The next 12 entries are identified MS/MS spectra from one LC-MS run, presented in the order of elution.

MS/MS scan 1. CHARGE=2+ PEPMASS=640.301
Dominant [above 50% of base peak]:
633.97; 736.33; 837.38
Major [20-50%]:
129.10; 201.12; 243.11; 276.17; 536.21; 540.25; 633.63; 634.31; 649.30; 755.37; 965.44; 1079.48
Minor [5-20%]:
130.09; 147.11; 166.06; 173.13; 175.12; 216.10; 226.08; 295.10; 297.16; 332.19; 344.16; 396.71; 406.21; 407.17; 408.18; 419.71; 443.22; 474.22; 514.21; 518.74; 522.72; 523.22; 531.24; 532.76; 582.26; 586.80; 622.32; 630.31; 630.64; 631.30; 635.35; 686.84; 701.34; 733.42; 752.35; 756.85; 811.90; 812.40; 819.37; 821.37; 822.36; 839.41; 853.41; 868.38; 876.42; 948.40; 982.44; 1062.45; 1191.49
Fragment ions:
175.12: y1 +R
407.17: y3 +C[+58.0055]A
536.21: y4 +E
649.30: y5 +I
736.33: y6 +S
837.38: y7 +T
965.44: y8 +Q
1079.48: y9 +N
540.25: y9²⁺
201.12: b2 +VT
443.22: b4 +NQ
631.30: b6 +TS
819.37: y7-H2O
948.40: y8-NH3
474.22: y8-H2O²⁺
1062.45: y9-NH3
531.24: y9-H2O²⁺
582.26: y10-NH3²⁺
297.16: b3-H2O
173.13: a2
216.10: internal-TN
243.11: internal-NQ
344.16: internal-TNQ
Match: VTNQTSIEC[+58.0055]AR (0.90)

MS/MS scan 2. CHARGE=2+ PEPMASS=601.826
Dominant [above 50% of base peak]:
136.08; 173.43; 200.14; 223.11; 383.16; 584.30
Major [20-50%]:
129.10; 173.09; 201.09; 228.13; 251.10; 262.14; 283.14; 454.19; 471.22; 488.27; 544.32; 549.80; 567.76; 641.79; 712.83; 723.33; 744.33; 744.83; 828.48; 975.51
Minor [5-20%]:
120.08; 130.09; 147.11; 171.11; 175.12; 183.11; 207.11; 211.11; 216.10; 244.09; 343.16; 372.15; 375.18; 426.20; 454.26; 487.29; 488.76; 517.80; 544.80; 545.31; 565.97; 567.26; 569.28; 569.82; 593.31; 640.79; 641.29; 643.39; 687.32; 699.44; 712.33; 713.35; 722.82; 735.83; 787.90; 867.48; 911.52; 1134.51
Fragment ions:
147.11: y1 +K
262.14: y2 +D
699.44: y6
828.48: y7 +E
975.51: y8 +M(+15.99)
488.27: y8²⁺
544.80: y9²⁺ +I
228.13: b2 +NI
129.10: y1-H2O
130.09: y1-NH3
911.52: y8-CH4SO
211.11: b2-NH3
200.14: a2
593.31: prec-NH3²⁺
454.26: internal-EVPK
Match: NIM(+15.99)EVPKLDK (0.99)
Mods: oxidation on M3 | Calculated monoisotopic mass: 1201.6377 Da | Backbone bonds with an ion: 6 of 9 | Order not shown by the fragments: V5-L8

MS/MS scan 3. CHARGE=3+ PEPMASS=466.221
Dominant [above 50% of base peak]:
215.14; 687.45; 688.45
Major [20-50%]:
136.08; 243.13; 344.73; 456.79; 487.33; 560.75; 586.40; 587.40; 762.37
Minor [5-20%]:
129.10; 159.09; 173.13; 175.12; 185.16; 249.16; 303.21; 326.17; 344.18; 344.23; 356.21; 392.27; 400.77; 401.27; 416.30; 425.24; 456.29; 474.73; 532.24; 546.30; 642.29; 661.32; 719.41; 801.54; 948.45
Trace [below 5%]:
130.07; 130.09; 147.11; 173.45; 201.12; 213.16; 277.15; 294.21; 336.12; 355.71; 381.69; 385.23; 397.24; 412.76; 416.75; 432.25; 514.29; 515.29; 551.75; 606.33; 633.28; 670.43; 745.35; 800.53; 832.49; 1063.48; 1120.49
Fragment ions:
175.12: y1 +R
303.21: y2 +K
432.25: y3 +E
546.30: y4 +N
661.32: y5 +D
762.37: y6 +T
381.69: y6²⁺
948.45: y7 +W
474.73: y7²⁺
1063.48: y8 +D
532.24: y8²⁺
1120.49: y9 +G
560.75: y9²⁺
642.29: y10²⁺ +Y
277.15: b2 +IY
745.35: y6-NH3
551.75: y9-H2O²⁺
633.28: y10-H2O²⁺
249.16: a2
336.12: internal-YGD
136.08: Y immonium
159.09: W immonium
Match: IYGDWTDNEKR (0.99)
Mods: none | Calculated monoisotopic mass: 1395.6419 Da | Backbone bonds with an ion: 10 of 10 | Order not shown by the fragments: none

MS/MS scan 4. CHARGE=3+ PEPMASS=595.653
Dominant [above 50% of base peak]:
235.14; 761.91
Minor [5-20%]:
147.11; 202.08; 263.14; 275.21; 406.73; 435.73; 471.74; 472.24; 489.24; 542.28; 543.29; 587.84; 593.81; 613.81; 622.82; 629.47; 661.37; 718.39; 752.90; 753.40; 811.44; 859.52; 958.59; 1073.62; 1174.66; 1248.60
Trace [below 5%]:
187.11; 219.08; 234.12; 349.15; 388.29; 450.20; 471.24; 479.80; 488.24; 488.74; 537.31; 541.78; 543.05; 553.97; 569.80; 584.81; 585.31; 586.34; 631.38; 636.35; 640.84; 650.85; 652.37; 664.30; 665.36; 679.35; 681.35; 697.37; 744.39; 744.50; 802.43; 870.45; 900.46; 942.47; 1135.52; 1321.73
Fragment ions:
147.11: y1 +K
275.21: y2 +K
388.29: y3 +I
629.47: y5 +KI
744.50: y6 +D
859.52: y7 +D
958.59: y8 +V
479.80: y8²⁺
1073.62: y9 +D
537.31: y9²⁺
1174.66: y10 +T
587.84: y10²⁺
1321.73: y11 +F
661.37: y11²⁺
718.39: y12²⁺ +N
761.91: y13²⁺ +S
811.44: y14²⁺ +V
263.14: b2 +YV
652.37: y11-H2O²⁺
752.90: y13-H2O²⁺
753.40: y13-NH3²⁺
235.14: a2
187.11: internal-VS
202.08: internal-SN
349.15: internal-SNF
450.20: internal-SNFT
472.24: internal-DDKI
Match: YVSNFTDVDDKIIKK (0.99)
Mods: none | Calculated monoisotopic mass: 1783.9356 Da | Backbone bonds with an ion: 13 of 14 | Order not shown by the fragments: K11-I12

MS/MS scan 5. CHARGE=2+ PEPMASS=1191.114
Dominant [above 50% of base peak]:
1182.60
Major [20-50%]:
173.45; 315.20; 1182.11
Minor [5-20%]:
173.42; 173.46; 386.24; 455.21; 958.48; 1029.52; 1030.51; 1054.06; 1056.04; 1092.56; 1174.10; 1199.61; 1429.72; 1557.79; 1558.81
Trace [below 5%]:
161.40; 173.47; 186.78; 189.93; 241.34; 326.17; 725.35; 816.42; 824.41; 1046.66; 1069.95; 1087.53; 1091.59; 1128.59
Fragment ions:
315.20: y3 +PAK
386.24: y4 +A
816.42: y8
958.48: y10 +AA
1029.52: y11 +A
1128.59: y12 +V
1199.61: y13 +A
1429.72: y15 +TE
1056.04: y21²⁺
725.35: b7
824.41: b8 +V
1182.60: b11 +KTE
1182.11: prec-H2O²⁺
326.17: internal-PVE
455.21: internal-PVEE
Match: QAAPVEEVKTEAVAAAETEAAPAK (0.90)
Mods: none | Calculated monoisotopic mass: 2380.2122 Da | Backbone bonds with an ion: 11 of 23 | Order not shown by the fragments: Q1-A3, P4-E7, T10-E11, E17-A20, P22-K24

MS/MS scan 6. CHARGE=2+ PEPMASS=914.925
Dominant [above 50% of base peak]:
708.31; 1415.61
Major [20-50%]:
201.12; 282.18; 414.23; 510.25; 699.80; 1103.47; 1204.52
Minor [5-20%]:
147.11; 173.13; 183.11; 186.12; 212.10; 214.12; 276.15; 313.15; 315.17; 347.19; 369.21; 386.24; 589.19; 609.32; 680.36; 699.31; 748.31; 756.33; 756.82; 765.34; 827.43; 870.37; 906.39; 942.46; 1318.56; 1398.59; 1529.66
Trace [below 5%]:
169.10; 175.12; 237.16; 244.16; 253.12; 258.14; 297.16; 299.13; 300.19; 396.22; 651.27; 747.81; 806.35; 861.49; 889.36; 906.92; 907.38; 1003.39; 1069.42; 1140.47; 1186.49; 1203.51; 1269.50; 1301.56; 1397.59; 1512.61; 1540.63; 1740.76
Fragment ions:
147.11: y1 +K
276.15: y2 +E
347.19: y3 +A
510.25: y4 +Y
609.32: y5 +V
680.36: y6 +A
827.43: y7 +F
942.46: y8 +D
1103.47: y9 +C[+58.0055]
1204.52: y10 +T
1318.56: y11 +N
1415.61: y12 +P
708.31: y12²⁺
1529.66: y13 +N
765.34: y13²⁺
201.12: b2 +VT
300.19: b3 +V
414.23: b4 +N
258.14: y2-H2O
651.27: y11-NH3²⁺
1397.59: y12-H2O
1398.59: y12-NH3
699.31: y12-H2O²⁺
699.80: y12-NH3²⁺
756.33: y13-H2O²⁺
756.82: y13-NH3²⁺
806.35: y14-NH3²⁺
183.11: b2-H2O
282.18: b3-H2O
396.22: b4-H2O
870.37: b8-NH3
173.13: a2
386.24: a4
186.12: internal-VN-CO
212.10: internal-NP
214.12: internal-VN
297.16: internal-TVN-H2O
313.15: internal-PNT
315.17: internal-TVN
589.19: internal-PNTC[+58.0055]D
Match: VTVNPNTC[+58.0055]DFAVYAEK (0.90)

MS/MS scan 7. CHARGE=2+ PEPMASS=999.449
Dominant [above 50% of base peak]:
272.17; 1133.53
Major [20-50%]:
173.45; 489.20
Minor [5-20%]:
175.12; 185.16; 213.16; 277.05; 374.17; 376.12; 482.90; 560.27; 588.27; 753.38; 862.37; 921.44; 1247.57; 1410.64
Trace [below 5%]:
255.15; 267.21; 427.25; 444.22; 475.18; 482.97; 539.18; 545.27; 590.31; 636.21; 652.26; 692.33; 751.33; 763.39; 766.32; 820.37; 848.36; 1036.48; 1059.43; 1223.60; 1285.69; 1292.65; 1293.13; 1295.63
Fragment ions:
175.12: y1 +R
272.17: y2 +P
444.22: y4 +GD
545.27: y5 +T
692.33: y6 +F
763.39: y7 +A
921.44: y9 +GT
1036.48: y10 +D
1133.53: y11 +P
1247.57: y12 +N
1410.64: y13 +Y
213.16: b2 +LV
374.17: b3 +C[+58.0055]
489.20: b4 +D
588.27: b5 +V
751.33: b6 +Y
255.15: y2-NH3
848.36: b7-NH3
1059.43: b9-H2O
185.16: a2
560.27: a5
277.05: internal-C[+58.0055]D
376.12: internal-VC[+58.0055]D
475.18: internal-VC[+58.0055]DV
539.18: internal-C[+58.0055]DVY
Match: LVC[+58.0055]DVYNPDGTAFTGDPR (0.90)

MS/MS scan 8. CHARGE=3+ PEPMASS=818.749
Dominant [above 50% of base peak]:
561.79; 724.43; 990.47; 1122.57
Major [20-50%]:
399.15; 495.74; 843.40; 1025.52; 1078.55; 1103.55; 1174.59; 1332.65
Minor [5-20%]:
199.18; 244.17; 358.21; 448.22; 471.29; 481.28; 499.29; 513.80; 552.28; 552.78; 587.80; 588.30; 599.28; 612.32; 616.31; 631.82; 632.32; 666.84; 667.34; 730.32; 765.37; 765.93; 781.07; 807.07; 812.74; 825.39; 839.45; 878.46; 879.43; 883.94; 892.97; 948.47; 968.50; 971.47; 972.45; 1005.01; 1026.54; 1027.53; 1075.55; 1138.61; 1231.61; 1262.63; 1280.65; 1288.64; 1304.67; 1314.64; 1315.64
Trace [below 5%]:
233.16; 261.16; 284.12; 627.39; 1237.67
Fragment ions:
244.17: y2 +PK
358.21: y3 +N
471.29: y4 +I
627.39: y6 +GV
724.43: y7 +P
839.45: y8 +D
968.50: y9 +E
1025.52: y10 +G
1122.57: y11 +P
561.79: y11²⁺
612.32: y12²⁺ +T
1280.65: y13 +G
599.28: b5
730.32: b6 +M
843.40: b7 +I
990.47: b8 +F
495.74: b8²⁺
1103.55: b9 +I
552.28: b9²⁺
1174.59: b10 +A
587.80: b10²⁺
1231.61: b11 +G
616.31: b11²⁺
1332.65: b12 +T
666.84: b12²⁺
552.78: y11-H2O²⁺
1262.63: y13-H2O
631.82: y13-H2O²⁺
667.34: y14-H2O²⁺
825.39: b7-H2O
972.45: b8-H2O
1314.64: b12-H2O
1315.64: b12-NH3
1075.55: a9
812.74: prec-H2O³⁺
233.16: internal-IF-CO
261.16: internal-IF
284.12: internal-PGE
399.15: internal-PGED
481.28: internal-PGVIN
588.30: b10²⁺ isotope
632.32: y13-H2O²⁺ isotope
Match: ETRPDMIFIAGTPGEDPGVINPK (0.99)
Mods: none | Calculated monoisotopic mass: 2453.2261 Da | Backbone bonds with an ion: 16 of 22 | Order not shown by the fragments: E1-D5, G18-V19, P22-K23
Another precursor seems to contribute: AAEKVLFPTFLSEGK, 2+, precursor 818.95. Ions: b5 499.29, y8 878.46, y10 1138.61, y11 1237.67

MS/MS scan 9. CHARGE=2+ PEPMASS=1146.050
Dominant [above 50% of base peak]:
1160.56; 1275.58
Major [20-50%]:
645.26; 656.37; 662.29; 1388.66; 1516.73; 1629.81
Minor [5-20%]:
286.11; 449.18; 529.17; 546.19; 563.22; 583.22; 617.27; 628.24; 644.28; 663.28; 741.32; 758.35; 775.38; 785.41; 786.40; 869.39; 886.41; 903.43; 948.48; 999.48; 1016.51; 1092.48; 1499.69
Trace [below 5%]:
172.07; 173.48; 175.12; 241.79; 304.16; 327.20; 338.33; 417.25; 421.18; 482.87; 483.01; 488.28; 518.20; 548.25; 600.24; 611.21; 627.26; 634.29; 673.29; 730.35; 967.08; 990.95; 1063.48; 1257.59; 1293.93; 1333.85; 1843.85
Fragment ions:
175.12: y1 +R
304.16: y2 +E
417.25: y3 +I
488.28: y4 +A
656.37: y6 +PA
785.41: y7 +E
948.48: y8 +Y
1160.56: y10 +PD
1275.58: y11 +D
1388.66: y12 +I
1516.73: y13 +Q
1629.81: y14 +I
172.07: b2 +NG
286.11: b3 +N
449.18: b4 +Y
563.22: b5 +N
662.29: b6 +V
775.38: b7 +I
903.43: b8 +Q
1016.51: b9 +I
1499.69: y13-NH3
546.19: b5-NH3
644.28: b6-H2O
645.26: b6-NH3
758.35: b7-NH3
886.41: b8-NH3
999.48: b9-NH3
421.18: a4
634.29: a6
327.20: internal-NVI
Match: NGNYNVIQIDPDYEPAAIER (0.99)
Mods: none | Calculated monoisotopic mass: 2290.0866 Da | Backbone bonds with an ion: 16 of 19 | Order not shown by the fragments: N1-G2, P11-D12, P15-A16

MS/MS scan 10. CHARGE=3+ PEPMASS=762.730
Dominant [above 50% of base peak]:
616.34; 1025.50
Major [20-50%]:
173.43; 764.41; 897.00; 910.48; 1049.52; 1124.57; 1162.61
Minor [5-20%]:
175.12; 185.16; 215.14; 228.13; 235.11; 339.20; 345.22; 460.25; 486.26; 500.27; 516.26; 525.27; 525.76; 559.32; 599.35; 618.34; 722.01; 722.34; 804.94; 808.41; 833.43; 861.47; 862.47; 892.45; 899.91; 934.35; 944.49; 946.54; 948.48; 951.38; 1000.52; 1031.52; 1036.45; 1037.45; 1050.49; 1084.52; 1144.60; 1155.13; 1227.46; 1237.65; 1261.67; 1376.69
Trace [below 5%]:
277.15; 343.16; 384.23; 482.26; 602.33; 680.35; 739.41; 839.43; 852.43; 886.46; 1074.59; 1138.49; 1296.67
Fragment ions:
175.12: y1 +R
345.22: y3 +AV
460.25: y4 +D
559.32: y5 +V
616.34: y6 +G
910.48: y8 +FF
1025.50: y9 +D
1124.57: y10 +V
1237.65: y11 +L
486.26: b5
599.35: b6 +L
948.48: b9 +YAD
1049.52: b10 +T
525.27: b10²⁺
1162.61: b11 +L
1261.67: b12 +V
1376.69: b13 +D
892.45: y8-H2O
1031.52: b10-H2O
516.26: b10-H2O²⁺
1144.60: b11-H2O
215.14: internal-TL
235.11: internal-YA
277.15: internal-LY
343.16: internal-GVDA
384.23: internal-GNVL
Match: SKGNVLYADTLVDFFGVDAVR (0.99)
Mods: none | Calculated monoisotopic mass: 2285.1692 Da | Backbone bonds with an ion: 12 of 20 | Order not shown by the fragments: S1-V5, Y7-D9, A19-V20

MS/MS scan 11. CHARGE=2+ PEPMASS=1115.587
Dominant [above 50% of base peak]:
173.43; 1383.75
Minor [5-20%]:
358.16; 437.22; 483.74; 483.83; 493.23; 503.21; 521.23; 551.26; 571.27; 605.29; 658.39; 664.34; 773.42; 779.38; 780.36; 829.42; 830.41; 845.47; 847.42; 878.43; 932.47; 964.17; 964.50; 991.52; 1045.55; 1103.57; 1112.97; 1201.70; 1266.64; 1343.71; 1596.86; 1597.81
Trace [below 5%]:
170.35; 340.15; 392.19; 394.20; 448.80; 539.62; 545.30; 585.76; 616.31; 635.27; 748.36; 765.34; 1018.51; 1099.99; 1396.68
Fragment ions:
545.30: y4
658.39: y5 +I
773.42: y6 +D
1383.75: y12
1596.86: y14 +NV
358.16: b3 +ELD
521.23: b4 +Y
748.36: b6 +IN
847.42: b7 +V
340.15: b3-H2O
503.21: b4-H2O
616.31: b5-H2O
829.42: b7-H2O
830.41: b7-NH3
493.23: a4
Match: ELDYINVPEGTLIDIEQLR (0.90)
Mods: none | Calculated monoisotopic mass: 2229.1529 Da | Backbone bonds with an ion: 8 of 18 | Order not shown by the fragments: E1-D3, P8-I13, E16-R19

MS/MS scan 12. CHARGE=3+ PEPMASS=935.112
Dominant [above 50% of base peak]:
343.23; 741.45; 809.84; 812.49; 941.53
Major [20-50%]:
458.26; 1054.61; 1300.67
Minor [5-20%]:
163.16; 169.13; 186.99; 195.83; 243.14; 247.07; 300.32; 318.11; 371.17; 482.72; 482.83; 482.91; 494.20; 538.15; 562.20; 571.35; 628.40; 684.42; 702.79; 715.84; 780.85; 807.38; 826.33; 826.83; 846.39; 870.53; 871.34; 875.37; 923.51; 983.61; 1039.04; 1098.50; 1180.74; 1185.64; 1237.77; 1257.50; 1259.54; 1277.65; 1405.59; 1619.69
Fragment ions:
343.23: y3 +PVK
458.26: y4 +D
571.35: y5 +L
684.42: y6 +I
741.45: y7 +G
812.49: y8 +A
941.53: y9 +E
1054.61: y10 +I
1185.64: y11 +M
1300.67: y12 +D
318.11: b3 +VGC[+58.0055]
871.34: b8
1257.50: b11 +KEE
702.79: b12²⁺ +F
809.84: b14²⁺ +VD
875.37: b15²⁺ +M
923.51: y9-H2O
247.07: internal-DM
Match: VGC[+58.0055]GFDAYKEEFVDMIEAGILDPVK (0.90)

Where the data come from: The sample: material: cell lysate; treatment: vehicle (DMSO); time: 4 h. Peptides were generated by digestion with trypsin. Analysis was carried out on Orbitrap Fusion.